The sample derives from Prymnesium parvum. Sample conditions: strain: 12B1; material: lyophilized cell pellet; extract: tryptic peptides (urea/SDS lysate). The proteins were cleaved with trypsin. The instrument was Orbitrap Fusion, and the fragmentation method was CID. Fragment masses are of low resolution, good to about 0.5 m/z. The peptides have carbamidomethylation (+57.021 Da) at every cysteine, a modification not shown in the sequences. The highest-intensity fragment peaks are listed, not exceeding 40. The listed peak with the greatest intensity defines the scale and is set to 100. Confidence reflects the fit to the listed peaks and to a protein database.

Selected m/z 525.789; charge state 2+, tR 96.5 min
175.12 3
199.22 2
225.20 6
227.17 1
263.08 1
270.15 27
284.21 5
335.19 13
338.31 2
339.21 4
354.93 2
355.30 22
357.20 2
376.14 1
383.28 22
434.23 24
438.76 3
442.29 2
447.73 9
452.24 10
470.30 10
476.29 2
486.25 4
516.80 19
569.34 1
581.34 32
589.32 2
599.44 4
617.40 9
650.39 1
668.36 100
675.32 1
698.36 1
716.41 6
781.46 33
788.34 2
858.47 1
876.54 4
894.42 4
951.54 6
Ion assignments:
mz,ion
175.12,y1 +R
335.19,y2 +C
434.23,y3 +V
581.34,y4 +F
668.36,y5 +S
781.46,y6 +L
894.42,y7 +L
447.73,y7²⁺
951.54,y8 +G
270.15,b3 +VGL
383.28,b4 +L
470.30,b5 +S
617.40,b6 +F
716.41,b7 +V
452.24,b5-H2O
599.44,b6-H2O
858.47,b8-H2O
355.30,a4
442.29,a5
516.80,p-H2O²⁺
Interpretation: VGLLSFVCR
Match confidence: very high
Molecular formula: C47H79N13O12S
Matched intensity: 88%
Bond coverage: 8 of 8
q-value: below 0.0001
From protein: Aspartate aminotransferase (AB1Y20_003355, A0AB34JDE6)
Organism: Prymnesium parvum
Stretches of unproven order: none